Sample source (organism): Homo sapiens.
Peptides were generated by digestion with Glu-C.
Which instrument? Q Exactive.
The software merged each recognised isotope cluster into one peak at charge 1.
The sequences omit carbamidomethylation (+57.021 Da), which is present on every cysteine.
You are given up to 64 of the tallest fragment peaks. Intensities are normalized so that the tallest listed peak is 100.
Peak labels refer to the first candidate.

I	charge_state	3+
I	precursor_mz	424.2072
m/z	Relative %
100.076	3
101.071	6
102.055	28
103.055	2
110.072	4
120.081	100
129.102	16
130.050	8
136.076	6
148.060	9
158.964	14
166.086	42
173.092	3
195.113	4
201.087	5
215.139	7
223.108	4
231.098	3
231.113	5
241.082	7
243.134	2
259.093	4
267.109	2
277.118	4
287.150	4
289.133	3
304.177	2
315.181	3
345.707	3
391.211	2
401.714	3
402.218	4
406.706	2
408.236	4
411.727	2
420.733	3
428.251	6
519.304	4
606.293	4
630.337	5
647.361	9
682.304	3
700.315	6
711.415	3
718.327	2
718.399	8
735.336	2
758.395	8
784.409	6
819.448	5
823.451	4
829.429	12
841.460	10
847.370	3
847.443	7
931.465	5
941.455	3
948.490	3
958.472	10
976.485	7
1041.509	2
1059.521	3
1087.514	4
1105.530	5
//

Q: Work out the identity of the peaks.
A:
166.086	y1
304.177	b2
391.211	b3
519.304	b4
647.361	b5
718.399	b6
847.443	b7
976.485	b8
1105.530	b9
277.118	y2-18
287.150	b2-17
630.337	b5-17
315.181	b5-18^2+
829.429	b7-18
958.472	b8-18
1087.514	b9-18
819.448	a7
948.490	a8
173.092	int AE-28
201.087	int AE
231.098	int EE-28
241.082	int EE-18
259.093	int EE
101.071	imm(Q)
102.055	imm(E)
120.081	imm(F)

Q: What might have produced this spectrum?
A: FRSKQAEEEF
How sure: secure, 99%

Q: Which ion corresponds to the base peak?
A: The ion observed at m/z 120.081 is imm(F). It represents the immonium ion of phenylalanine.

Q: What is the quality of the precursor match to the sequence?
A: We calculate m/z 424.2069, so the error is +0.6 ppm.

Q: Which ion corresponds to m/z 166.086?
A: The ion y1 gives the peak at m/z 166.086; it corresponds to the last residue (F), charge 1+.